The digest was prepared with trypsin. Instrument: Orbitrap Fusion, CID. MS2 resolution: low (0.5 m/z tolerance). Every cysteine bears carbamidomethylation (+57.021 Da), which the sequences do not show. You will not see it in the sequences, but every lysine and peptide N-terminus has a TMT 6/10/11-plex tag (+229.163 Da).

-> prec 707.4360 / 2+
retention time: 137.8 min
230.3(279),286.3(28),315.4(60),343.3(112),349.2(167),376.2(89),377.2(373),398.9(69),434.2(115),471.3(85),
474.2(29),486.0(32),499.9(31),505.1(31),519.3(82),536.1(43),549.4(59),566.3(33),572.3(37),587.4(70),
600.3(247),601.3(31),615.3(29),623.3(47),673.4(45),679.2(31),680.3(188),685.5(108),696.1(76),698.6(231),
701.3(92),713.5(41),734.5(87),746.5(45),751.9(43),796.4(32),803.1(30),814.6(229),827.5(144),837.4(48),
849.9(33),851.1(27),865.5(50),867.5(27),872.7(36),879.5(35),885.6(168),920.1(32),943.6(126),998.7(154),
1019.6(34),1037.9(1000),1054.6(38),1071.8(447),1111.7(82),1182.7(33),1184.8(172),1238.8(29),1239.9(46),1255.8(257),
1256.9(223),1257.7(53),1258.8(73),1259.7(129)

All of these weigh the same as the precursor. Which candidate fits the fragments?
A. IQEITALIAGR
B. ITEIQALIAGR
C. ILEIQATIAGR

Result: A, IQEITALIAGR. b and y ions that find a matching peak: 14 for A, 11 for B and 8 for C.

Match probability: 99%
Peak identities: 286.3 [y3-17]; 315.4 [a1]; 343.3 [b1]; 471.3 [b2]; 572.3 [a3]; 600.3 [b3 or y6]; 685.5 [a4]; 698.6 [p-18^2]; 713.5 [b4]; 814.6 [y8 or b5]; 867.5 [b6-18]; 885.6 [b6]; 943.6 [y9]; 998.7 [b7]; 1054.6 [y10-17]; 1071.8 [y10]; 1111.7 [b8]; 1182.7 [b9]; 1239.9 [b10]